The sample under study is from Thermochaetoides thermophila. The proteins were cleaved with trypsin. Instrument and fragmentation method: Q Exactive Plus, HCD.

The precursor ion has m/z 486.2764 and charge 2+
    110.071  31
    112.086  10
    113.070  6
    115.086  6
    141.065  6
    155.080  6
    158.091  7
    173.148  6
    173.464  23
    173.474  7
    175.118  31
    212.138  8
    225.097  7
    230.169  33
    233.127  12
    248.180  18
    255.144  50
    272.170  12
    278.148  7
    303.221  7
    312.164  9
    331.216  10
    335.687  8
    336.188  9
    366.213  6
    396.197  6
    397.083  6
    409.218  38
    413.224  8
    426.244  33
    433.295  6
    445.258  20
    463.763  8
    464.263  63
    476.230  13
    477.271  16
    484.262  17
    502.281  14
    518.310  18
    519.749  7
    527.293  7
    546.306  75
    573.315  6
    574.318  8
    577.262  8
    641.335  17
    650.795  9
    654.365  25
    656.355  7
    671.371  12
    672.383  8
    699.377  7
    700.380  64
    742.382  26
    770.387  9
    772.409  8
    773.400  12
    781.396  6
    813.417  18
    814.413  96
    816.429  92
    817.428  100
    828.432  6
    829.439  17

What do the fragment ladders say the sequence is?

Since the precursor at m/z 486.2764 has charge 2+, its neutral mass is 970.538 Da.

The y-ion series, read from the C-terminus, with a start of 19.018 (water plus a proton):
y1 175.118: +156.100 = R
y2 272.170: +97.052 = P
y4 426.244: +154.074 = perhaps G + P (order unknown)
y5 527.293: +101.049 = T
y6 641.335: +114.042 = N
Mass difference, last y ion to MH+: 330.21 = T with the terminal +229.16

b ladder as read from the N-terminus, with a proton (1.007) as the base:
b1 331.216: +330.209 = T with the terminal +229.16
b2 445.258: +114.042 = N
b3 546.306: +101.048 = T
b5 700.380: +154.074 = perhaps G + P (order unknown)
From the final b ion to the whole peptide (MH+ minus water): 253.15 = perhaps P + R (order unknown)

What the steps support is [TMT6plex]-TNT{154.074}PR; they leave the rest open.

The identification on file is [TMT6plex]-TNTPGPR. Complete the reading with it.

PG accounts for the 154.074 gap (calc. 154.074).
Peptide mass: 970.540 Da (calculated).

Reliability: 95%
Peaks accounted for: imm. R-NH3 112.086 | y1-NH3 158.091 | y1 175.118 | intact tag 230.169 | y2-NH3 255.144 | y2 272.170 | a1 303.221 | y3-NH3 312.164 | b1 331.216 | y4-NH3 409.218 | y4 426.244 | b2 445.258 | p-H2O^2 477.271 | a3 518.310 | y5 527.293 | b3 546.306 | y6 641.335 | a5 672.383 | b5 700.380